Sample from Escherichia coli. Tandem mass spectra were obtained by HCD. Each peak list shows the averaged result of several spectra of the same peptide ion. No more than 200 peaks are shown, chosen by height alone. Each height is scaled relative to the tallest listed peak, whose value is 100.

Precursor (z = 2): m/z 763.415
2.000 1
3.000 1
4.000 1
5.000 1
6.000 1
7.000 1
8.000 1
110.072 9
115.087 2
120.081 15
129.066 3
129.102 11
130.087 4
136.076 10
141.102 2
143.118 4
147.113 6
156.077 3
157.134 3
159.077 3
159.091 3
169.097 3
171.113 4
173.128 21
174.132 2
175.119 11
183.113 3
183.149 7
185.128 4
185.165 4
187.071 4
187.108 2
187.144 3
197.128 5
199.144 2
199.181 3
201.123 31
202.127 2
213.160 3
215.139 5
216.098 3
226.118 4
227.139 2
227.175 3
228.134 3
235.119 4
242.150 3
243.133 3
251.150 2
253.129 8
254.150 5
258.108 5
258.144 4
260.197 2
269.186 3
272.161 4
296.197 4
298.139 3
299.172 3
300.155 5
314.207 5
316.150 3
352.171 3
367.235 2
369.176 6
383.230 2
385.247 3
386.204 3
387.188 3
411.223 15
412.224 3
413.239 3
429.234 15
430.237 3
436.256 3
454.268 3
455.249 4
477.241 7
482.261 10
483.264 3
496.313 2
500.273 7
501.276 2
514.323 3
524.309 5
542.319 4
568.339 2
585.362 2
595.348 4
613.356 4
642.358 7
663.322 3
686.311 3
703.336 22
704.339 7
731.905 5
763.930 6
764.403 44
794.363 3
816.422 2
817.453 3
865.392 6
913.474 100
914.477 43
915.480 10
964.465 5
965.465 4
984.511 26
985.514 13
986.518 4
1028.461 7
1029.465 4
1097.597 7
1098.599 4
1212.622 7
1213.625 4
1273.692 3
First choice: SLLDLAPIPEGSSAR, 0.99
Mods: none
Calculated mass: 1524.8148 Da
Intensity explained: 57%
Backbone bonds with an ion: 9 of 14
From protein: Luciferase-like monooxygenase (yhbW, P0ADV5)
Protein's organism: Escherichia coli
Residues the ladder does not order: S1-L2, P9-E10, G11-A14
Ions assigned:
  913.474 y9
  914.477 y9 13C
  201.123 b2
  984.511 y10
  703.336 y7
  173.128 a2
  429.234 b4
  411.223 b4-18
  985.514 y10 13C
  175.119 y1
  915.480 y9 13C2
  704.339 y7 13C
  477.241 y5
  1212.622 y12
  1097.597 y11
  314.207 b3
  300.155 internal-DLA
  524.309 b5-18
  986.518 y10 13C2
  542.319 b5
  185.128 internal-LA
  296.197 b3-18
  1213.625 y12 13C
  187.071 internal-EG
  613.356 b6
  595.348 b6-18
  1098.599 y11 13C
  159.077 internal-SA
  199.181 internal-LL-28
  157.134 internal-LA-28
  514.323 a5
  412.224 b4-18 13C
  430.237 b4 13C
  686.311 y7-17
  183.113 b2-18
  227.175 internal-LL
  352.171 y7^2+
  413.239 internal-LDLA
  169.097 internal-AP
  202.127 b2 13C
  816.422 y8
  585.362 a6
  141.102 internal-AP-28
  174.132 a2 13C